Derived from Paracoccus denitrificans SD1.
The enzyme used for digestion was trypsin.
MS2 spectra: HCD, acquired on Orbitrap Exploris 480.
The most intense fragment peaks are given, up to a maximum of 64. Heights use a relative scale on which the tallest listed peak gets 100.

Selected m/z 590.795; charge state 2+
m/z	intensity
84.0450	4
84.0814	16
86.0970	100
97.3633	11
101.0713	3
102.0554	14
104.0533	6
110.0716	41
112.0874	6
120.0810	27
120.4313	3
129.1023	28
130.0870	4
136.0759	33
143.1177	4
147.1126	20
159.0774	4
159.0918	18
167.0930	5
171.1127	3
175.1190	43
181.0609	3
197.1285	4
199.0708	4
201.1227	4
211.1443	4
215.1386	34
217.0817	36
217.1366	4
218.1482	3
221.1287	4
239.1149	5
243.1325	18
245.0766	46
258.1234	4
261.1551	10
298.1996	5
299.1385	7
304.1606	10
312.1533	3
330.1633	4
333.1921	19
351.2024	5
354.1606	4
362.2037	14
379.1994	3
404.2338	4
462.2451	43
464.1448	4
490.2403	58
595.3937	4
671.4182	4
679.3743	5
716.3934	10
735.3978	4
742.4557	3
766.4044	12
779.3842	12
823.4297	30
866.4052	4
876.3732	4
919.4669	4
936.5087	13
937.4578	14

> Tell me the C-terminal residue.
Lysine, i.e. K.

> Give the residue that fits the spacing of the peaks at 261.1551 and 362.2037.
The gap is 101.0486, which matches threonine (T), residue mass 101.0477.

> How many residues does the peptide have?
11 amino acid residues.

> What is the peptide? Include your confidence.
DELGSGFITNK [99%]

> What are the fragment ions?
84.0450  Imm-E-H2O
84.0814  Imm-K-NH3
86.0970  Imm-L/I
102.0554  Imm-E
120.0810  Imm-F
129.1023  y1-H2O
130.0870  y1-NH3
147.1126  y1
217.0817  a2
245.0766  b2
261.1551  y2
330.1633  a3
362.2037  y3
679.3743  y6
766.4044  y7
823.4297  y8
936.5087  y9